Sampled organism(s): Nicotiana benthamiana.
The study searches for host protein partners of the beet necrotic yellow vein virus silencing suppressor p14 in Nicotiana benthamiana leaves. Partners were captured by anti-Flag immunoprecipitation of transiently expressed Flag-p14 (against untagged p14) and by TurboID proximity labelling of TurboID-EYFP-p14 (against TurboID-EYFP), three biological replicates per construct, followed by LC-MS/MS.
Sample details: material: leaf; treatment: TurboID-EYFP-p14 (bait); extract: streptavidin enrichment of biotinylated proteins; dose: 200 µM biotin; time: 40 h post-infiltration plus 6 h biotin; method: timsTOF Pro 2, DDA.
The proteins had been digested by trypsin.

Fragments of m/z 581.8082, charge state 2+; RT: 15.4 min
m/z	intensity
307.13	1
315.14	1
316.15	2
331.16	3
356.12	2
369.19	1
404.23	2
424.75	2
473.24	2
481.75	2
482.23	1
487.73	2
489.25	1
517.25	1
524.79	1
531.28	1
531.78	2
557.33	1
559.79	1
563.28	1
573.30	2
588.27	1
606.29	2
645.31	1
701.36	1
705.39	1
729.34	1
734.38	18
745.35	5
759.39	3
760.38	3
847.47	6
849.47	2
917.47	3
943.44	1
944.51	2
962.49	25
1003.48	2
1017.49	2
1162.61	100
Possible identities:
#1 TVDLKSDWAK, probability 0.99
Modified residues: none
Formula: C52H83N13O17
Calculated monoisotopic mass: 1161.6030 Da
Mass error: -1.0 ppm
Matched intensity: 80%
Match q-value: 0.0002
Order not shown by the fragments: S6-D7, A9-K10
Identified fragments: 316.15 b3, 404.23 y3, 473.24 b8²⁺, 481.75 y8²⁺, 531.28 y9²⁺, 531.78 y9²⁺ isotope, 557.33 b5, 573.30 parent-NH3²⁺, 588.27 y5-H2O, 606.29 y5, 734.38 y6, 759.39 b7, 847.47 y7, 962.49 y8, 1162.61 parent